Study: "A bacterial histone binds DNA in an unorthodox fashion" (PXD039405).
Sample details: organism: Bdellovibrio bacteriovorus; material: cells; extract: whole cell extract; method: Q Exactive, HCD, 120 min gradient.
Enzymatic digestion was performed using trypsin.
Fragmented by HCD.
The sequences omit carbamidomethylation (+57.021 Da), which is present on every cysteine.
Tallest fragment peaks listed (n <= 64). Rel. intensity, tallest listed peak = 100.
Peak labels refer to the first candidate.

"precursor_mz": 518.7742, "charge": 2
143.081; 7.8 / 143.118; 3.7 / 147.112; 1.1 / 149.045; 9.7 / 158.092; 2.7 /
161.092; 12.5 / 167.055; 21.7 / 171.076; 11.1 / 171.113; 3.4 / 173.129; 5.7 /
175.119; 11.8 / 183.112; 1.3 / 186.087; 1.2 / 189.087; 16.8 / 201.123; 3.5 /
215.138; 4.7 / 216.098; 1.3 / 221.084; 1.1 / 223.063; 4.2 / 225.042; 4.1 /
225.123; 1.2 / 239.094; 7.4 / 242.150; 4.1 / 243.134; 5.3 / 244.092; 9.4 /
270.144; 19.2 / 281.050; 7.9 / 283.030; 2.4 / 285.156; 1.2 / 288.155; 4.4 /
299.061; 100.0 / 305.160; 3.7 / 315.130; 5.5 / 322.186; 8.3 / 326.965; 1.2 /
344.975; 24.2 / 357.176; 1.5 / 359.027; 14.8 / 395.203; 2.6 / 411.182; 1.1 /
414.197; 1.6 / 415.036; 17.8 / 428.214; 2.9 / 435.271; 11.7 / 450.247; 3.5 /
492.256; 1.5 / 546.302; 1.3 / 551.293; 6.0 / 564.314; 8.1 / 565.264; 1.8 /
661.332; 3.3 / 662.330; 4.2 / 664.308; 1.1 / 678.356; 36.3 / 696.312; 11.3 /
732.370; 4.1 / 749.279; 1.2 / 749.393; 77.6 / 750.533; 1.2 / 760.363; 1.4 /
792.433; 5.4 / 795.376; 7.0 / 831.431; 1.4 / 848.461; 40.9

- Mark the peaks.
  int(VA-CO) 143.118, y1-NH3 158.092, a2 161.092, b2-H2O 171.076, int(VA) 171.113, int(TV-CO) 173.129, y1 175.119, int(TV-H2O) 183.112, int(AN) 186.087, b2 189.087, int(TV) 201.123, int(EI-CO) 215.138, int(NE-CO) 216.098, int(EI-H2O) 225.123, int(EI) 243.134, int(NE) 244.092, b3-H2O 270.144, int(VAN) 285.156, b3 288.155, y2-NH3 305.160, int(ANE) 315.130, y2 322.186, int(NEI) 357.176, int(VANE) 414.197, int(ANEI) 428.214, y3 435.271, y4-H2O 546.302, y4 564.314, y5-NH3 661.332, y5 678.356, y6-NH3 732.370, y6 749.393, y7-NH3 831.431, y7 848.461

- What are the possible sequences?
  STVANEIFR
Chance of being right: 0.99

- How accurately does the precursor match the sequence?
  Compared with the calculated m/z (518.7747), the error amounts to -1.0 ppm.

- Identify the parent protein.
  Ribonuclease G (AZI87_06735, A0A162GTG9, Bdellovibrio bacteriovorus), residues 433 to 441; number of other genes with the same peptide: 3.

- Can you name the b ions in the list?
  b2 and b3.